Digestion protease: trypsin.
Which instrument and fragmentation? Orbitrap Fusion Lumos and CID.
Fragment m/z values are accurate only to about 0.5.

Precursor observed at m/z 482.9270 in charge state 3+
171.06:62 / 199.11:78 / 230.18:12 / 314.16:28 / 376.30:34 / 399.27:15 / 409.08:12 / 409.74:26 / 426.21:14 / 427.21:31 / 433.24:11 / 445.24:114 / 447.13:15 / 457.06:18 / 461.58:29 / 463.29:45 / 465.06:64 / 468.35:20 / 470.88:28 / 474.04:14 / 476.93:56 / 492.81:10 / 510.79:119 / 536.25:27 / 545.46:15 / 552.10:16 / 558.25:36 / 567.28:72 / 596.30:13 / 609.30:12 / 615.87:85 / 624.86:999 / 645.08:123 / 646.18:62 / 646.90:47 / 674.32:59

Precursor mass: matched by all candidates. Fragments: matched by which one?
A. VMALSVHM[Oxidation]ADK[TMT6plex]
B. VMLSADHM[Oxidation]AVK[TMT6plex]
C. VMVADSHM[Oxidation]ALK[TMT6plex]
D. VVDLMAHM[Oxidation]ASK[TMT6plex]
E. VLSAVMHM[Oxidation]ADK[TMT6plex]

D - VVDLMAHM[Oxidation]ASK[TMT6plex].

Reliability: confident
Interpreted peaks: y9++ 624.86 | y7++ 510.79 | y6++ or y2-H2O 445.24 | y9-H2O++ 615.87 | b2 199.11 | y8++ 567.28 | a2 171.06 | y10++ 674.32 | y2 463.29 | b5 558.25 | y1 376.30 | b4 427.21 | b3 314.16 | b10++ 536.25 | y5++ 409.74